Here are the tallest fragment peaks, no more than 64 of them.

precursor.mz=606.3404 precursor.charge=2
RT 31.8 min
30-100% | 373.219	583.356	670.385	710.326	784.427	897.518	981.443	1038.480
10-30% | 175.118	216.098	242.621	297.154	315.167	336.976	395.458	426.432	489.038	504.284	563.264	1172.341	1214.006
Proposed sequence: VSQLNSPLPTR, 99%
PTMs: none
Theoretical neutral mass: 1210.6670 Da
Intensity explained: 62%
Neutral mass: 1210.666 Da
Stretches of unproven order: V1-Q3, P7-L8, P9-T10
Peak identities: 784.427 is y7, 583.356 is y5, 897.518 is y8, 670.385 is y6, 373.219 is y3, 504.284 is y9-H2O++, 297.154 is b3-H2O, 315.167 is b3, 216.098 is internal-SQ, 175.118 is y1

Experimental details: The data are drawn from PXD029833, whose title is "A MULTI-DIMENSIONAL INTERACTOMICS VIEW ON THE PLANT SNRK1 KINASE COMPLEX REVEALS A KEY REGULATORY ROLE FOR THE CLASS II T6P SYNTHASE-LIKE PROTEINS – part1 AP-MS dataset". Sample origin: Arabidopsis thaliana. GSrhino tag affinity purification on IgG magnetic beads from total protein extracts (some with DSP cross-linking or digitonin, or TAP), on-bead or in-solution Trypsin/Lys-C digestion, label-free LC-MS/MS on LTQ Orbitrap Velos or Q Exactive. Proteins were cut into peptides with trypsin.